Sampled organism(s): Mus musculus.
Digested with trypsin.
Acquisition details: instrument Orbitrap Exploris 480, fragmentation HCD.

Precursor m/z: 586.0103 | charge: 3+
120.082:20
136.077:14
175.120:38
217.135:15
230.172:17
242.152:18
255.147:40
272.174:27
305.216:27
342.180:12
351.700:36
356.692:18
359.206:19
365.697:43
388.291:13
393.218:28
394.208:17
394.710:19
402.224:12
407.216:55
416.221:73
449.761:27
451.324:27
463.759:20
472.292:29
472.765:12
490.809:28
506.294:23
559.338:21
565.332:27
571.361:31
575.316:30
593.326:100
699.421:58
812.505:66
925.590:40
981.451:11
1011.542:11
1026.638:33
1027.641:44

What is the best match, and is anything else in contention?
[TMTpro]-NSSHTLLQVLSPR
Match confidence: near certain, 99%
Also possible: none close

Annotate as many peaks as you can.
175.12 is y1; 242.15 is int. LQ; 255.15 is y2-NH3; 272.17 is y2; 305.22 is cleaved tag; 342.18 is y3-NH3; 356.69 is b4-H2O^2+; 359.21 is y3; 365.70 is b4^2+; 407.22 is b5-H2O^2+; 416.22 is b5^2+; 463.76 is b6-H2O^2+; 472.29 is y4; 472.77 is b6^2+; 506.29 is b2; 565.33 is a3; 571.36 is y5; 575.32 is b3-H2O; 593.33 is b3; 699.42 is y6; 812.51 is y7; 925.59 is y8; 1026.64 is y9

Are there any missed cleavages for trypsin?
No.

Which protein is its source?
Lysine-specific demethylase 5A (Kdm5a, Q3UXZ9), residues 1065 to 1077.

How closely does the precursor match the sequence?
The error is +7.2 ppm, given a calculated m/z of 586.0061.